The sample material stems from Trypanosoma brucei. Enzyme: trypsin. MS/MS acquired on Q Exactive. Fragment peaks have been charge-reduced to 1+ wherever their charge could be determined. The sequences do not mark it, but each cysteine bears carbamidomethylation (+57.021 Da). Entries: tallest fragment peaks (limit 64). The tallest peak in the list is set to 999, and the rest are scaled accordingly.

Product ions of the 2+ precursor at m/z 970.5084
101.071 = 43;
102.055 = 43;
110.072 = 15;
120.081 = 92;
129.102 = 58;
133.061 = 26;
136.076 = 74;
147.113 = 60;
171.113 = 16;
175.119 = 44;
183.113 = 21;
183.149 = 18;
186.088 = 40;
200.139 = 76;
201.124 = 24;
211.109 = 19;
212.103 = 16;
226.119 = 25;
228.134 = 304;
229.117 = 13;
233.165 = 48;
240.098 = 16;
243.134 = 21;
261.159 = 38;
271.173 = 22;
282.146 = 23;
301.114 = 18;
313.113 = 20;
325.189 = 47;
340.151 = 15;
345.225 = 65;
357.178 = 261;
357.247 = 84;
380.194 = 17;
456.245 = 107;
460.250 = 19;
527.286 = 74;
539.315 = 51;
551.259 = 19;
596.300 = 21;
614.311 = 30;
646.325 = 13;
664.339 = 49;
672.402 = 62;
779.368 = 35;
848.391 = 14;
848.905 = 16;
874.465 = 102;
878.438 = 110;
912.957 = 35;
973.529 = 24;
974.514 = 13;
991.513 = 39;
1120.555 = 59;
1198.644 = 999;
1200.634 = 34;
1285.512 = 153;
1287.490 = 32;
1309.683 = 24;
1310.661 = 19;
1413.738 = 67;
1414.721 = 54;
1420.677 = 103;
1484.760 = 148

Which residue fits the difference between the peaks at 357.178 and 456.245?
The two peaks differ by 99.067; this matches valine (V), residue mass 99.068.

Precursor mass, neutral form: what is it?
The neutral mass is 1939.002 Da, from (m/z − 1.00728) × 2.

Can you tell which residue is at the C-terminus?
R, that is, arginine.

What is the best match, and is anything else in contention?
  NLEVASQPQVSDVLDVAR | confident, 99%

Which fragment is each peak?
1198.644 = y11, 228.134 = b2, 357.178 = b3, 1484.760 = y14, 456.245 = b4, 874.465 = y8, 200.139 = a2, 527.286 = b5, 1413.738 = y13, 345.225 = y3, 672.402 = y6, 325.189 = PQV internal, 175.119 = y1, 102.055 = E immonium, 101.071 = Q immonium, 614.311 = b6, 226.119 = QP internal, 1309.683 = y12-NH3, 201.124 = EV-CO internal, 973.529 = y9, 596.300 = b6-H2O, 243.134 = LE internal, 460.250 = y4, 211.109 = b2-NH3, 171.113 = VA internal, 340.151 = b3-NH3, 229.117 = EV internal

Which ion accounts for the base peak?
That's y11 at m/z 1198.644, in other words the last 11 residues (PQVSDVLDVAR), charge 1+.

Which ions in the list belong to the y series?
y1, y3, y4, y6, y8, y9, y11, y13 and y14.

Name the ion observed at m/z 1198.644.
m/z 1198.644 is y11: the last 11 residues (PQVSDVLDVAR), charge 1+.